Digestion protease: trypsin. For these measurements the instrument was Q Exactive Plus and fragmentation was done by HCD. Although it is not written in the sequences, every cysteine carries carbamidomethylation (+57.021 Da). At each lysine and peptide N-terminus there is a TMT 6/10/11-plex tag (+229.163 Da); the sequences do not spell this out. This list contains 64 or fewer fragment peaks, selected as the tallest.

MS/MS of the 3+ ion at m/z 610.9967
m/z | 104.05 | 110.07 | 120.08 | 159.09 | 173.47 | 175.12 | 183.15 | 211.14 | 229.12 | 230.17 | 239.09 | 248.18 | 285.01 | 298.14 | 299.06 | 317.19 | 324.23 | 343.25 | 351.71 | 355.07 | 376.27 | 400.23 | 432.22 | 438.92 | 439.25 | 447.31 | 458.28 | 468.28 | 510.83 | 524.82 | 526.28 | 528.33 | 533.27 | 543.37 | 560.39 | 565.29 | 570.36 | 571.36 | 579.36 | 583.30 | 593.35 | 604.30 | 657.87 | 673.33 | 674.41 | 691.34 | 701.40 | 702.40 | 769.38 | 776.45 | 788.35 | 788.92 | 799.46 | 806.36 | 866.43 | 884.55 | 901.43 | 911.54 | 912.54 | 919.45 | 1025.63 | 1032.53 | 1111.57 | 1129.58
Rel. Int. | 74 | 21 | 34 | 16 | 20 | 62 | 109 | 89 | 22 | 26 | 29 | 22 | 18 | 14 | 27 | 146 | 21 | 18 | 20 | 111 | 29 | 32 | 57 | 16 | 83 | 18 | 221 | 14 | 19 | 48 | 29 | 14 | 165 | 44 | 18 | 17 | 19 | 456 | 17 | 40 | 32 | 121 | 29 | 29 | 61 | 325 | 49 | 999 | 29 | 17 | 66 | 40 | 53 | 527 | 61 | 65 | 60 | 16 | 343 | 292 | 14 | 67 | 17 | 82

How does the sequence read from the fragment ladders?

Since the precursor at m/z 610.9967 has charge 3+, its neutral mass is 1829.968 Da.

y ladder from the C-terminus, baseline water + proton = 19.018:
y1 175.12: +156.10 = R
y3 317.19: +142.07 = maybe A + A
y4 432.22: +115.03 = D
y5 533.27: +101.05 = T
y6 604.30: +71.03 = A
y7 691.34: +87.04 = S
y8 806.36: +115.02 = D
y9 919.45: +113.09 = L/I
y10 1032.53: +113.08 = L/I
y11 1129.58: +97.05 = P
Subtract the last y ion from the whole peptide (MH+): 701.40 = a gap of unknown composition

Take a proton (1.007) as the start and read the b series from the N-terminus:
b1 343.25: +342.24 = L/I with the terminal +229.16
b2 458.28: +115.03 = D
b3 571.36: +113.08 = L/I
b4 702.40: +131.04 = M
b5 799.46: +97.06 = P
b6 912.54: +113.08 = L/I
b7 1025.63: +113.09 = L/I

Combined: LDLMPLLDSATD[gap 142.07]R. These steps give only the mass of each gap. Read L as L or I.

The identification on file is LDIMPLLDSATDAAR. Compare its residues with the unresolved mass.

AA accounts for the 142.07 gap (calc. 142.074).
Whole peptide: calculated 1829.976 Da, measured 1829.968.

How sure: 0.99
Peak annotations:
- b(4)+, 702.40
- y(8)+, 806.36
- b(3)+, 571.36
- b(6)+, 912.54
- y(7)+, 691.34
- y(9)+, 919.45
- b(2)+, 458.28
- y(5)+, 533.27
- y(3)+, 317.19
- y(6)+, 604.30
- int PL-CO, 183.15
- int PL, 211.14
- int PLLD, 439.25
- y(11)+, 1129.58
- Imm-M, 104.05
- y(10)+, 1032.53
- y(8)-H2O+, 788.35
- a(6)+, 884.55
- y(1)+, 175.12
- a(4)+, 674.41
- y(9)-H2O+, 901.43
- y(4)+, 432.22
- b(5)+, 799.46
- a(3)+, 543.37
- int PLLDS, 526.28
- y(7)-H2O+, 673.33
- tag ion, 230.17
- int DI, 229.12
- int PLL, 324.23
- b(1)+, 343.25
- y(11)++, 565.29
- y(11)-H2O+, 1111.57
- b(7)+, 1025.63